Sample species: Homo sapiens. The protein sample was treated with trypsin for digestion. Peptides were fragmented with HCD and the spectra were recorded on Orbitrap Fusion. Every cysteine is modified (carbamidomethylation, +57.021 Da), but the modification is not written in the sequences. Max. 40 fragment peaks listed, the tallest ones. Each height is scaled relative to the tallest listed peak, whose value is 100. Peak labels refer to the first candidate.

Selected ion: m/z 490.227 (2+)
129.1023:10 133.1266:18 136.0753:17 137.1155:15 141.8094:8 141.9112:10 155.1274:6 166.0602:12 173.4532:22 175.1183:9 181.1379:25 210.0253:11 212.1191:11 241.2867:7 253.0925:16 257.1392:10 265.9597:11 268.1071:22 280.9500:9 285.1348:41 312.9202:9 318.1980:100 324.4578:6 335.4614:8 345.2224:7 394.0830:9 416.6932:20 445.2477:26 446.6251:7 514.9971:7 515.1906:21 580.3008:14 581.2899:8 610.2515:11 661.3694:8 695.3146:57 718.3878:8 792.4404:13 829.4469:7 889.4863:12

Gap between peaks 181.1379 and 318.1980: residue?
The separation is 137.0601, consistent with histidine (H) at residue mass 137.0589.

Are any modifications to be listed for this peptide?
Modified: yes (a heavy SILAC label on R7).

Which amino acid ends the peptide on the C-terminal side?
R, that is, arginine.

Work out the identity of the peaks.
181.1379 [y_1 +R(+6.02)]; 318.1980 [y_2 +H]; 580.3008 [y_4 +FD]; 695.3146 [y_5 +D]; 416.6932 [y_6++ +H]; 285.1348 [b_2 +FH]; 257.1392 [a_2]; 253.0925 [internal-HD]; 515.1906 [internal-HDFD]

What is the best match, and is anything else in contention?
1. FHDFDHR(+6.02), 0.99

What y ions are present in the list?
y1, y2, y4, y5 and y6.

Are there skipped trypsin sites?
No.

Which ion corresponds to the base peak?
m/z 318.1980, ion y_2, the last 2 residues (HR), charge 1+.